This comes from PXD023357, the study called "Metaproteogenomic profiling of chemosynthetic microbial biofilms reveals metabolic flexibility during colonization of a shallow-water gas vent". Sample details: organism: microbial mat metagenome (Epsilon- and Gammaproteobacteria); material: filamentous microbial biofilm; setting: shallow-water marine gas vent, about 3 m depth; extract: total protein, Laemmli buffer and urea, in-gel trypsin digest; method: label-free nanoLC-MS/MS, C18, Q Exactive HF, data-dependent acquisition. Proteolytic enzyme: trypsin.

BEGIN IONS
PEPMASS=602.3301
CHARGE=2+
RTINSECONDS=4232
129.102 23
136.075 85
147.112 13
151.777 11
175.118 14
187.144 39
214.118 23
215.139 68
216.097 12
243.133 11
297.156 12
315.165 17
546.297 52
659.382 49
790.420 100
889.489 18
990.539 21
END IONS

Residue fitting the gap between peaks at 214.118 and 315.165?
Observed difference: 101.047. Matching residue: threonine (T). Residue mass: 101.048.

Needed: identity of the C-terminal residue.
Arginine, symbol R.

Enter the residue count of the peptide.
Length: 11 residues.

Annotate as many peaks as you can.
175.118: y1+ | 214.118: b2+ | 216.097: NT internal | 297.156: b3-H2O+ | 315.165: b3+ | 546.297: y5+ | 659.382: y6+ | 790.420: y7+ | 889.489: y8+ | 990.539: y9+

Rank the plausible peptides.
VNTVMIGTVNR (99%)